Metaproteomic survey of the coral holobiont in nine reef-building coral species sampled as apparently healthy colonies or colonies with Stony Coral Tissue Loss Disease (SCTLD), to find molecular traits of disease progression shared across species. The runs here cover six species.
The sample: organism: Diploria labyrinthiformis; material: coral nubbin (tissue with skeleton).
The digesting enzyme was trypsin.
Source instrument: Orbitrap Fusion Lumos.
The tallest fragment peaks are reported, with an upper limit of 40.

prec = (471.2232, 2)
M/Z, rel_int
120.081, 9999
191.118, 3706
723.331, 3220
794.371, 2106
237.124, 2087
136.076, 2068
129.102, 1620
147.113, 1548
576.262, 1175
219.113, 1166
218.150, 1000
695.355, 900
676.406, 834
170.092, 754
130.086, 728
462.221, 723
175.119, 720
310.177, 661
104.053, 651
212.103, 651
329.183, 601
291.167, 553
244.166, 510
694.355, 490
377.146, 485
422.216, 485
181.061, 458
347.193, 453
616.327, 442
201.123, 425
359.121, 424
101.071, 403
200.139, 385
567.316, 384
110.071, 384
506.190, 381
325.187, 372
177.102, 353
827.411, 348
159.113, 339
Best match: FAFNDEAK (99%)
Theoretical neutral mass: 940.4290 Da; Backbone bonds with an ion: 7 of 7; Precursor neutral mass: 940.432 Da
Peak labels:
120.081  imm F
129.102  y1-H2O
130.086  y1-NH3
147.113  y1
191.118  a2
200.139  y2-H2O
201.123  y2-NH3
218.150  y2
219.113  b2
329.183  y3-H2O
347.193  y3
359.121  internal NDE
377.146  internal FND
462.221  y4
506.190  internal FNDE
576.262  y5
723.331  y6
794.371  y7